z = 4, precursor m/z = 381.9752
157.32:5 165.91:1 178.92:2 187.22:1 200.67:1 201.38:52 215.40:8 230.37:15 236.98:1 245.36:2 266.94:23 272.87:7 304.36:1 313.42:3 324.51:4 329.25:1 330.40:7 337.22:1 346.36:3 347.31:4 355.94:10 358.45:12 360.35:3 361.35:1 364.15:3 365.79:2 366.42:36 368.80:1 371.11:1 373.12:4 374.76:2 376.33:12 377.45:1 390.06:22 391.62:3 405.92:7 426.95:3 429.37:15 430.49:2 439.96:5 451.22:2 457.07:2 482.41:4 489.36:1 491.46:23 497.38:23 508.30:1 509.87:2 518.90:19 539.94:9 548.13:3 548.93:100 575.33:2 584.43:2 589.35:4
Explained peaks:
376.33  y1
358.45  y4²⁺
426.95  y5²⁺
491.46  y6²⁺
548.93  y7²⁺
366.42  y7³⁺
584.43  y8²⁺
390.06  y8³⁺
429.37  b2
215.40  b2²⁺
405.92  b5²⁺
518.90  b7²⁺
539.94  y7-H2O²⁺
377.45  y1 isotope
430.49  b2 isotope
Leading candidate: K[TMT6plex]ADEHPELK[TMT6plex]
Assignment confidence: probable
Elemental formula: C62[13C]8H115N15[15N]2O20 | Monoisotopic mass: 1523.8713 Da | Intensity explained: 56% | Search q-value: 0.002 | Protein match: A-kinase anchor protein SPHKAP (Sphkap, Q6NSW3) | Position in protein: 991-999

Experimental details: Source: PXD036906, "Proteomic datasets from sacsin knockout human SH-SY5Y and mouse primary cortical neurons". Sampled organism(s): Mus musculus. The protease here was trypsin. Peptides were fragmented with CID. Fragment masses are of low resolution, good to about 0.5 m/z.